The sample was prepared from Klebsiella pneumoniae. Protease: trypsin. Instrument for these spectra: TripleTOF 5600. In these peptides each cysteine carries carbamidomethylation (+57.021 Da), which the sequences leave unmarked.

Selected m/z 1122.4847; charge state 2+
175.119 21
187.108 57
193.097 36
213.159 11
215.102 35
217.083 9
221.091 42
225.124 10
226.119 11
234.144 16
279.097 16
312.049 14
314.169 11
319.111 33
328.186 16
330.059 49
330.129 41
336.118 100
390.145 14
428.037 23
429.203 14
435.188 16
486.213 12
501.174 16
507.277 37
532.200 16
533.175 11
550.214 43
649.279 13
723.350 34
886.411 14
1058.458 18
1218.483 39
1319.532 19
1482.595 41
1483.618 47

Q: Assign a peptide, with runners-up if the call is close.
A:
- GYDVDVLYTCGDYSESSVSK | confident

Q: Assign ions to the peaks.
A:
234.144 → y2
507.277 → y5
723.350 → y7
886.411 → y8
1058.458 → y10
1218.483 → y11
1319.532 → y12
1482.595 → y13
221.091 → b2
336.118 → b3
435.188 → b4
550.214 → b5
649.279 → b6
532.200 → b5-H2O
193.097 → a2
187.108 → internal SV
213.159 → internal VL
215.102 → internal DV
217.083 → internal SE
279.097 → internal YD
314.169 → internal VDV
328.186 → internal DVL
330.129 → internal DVD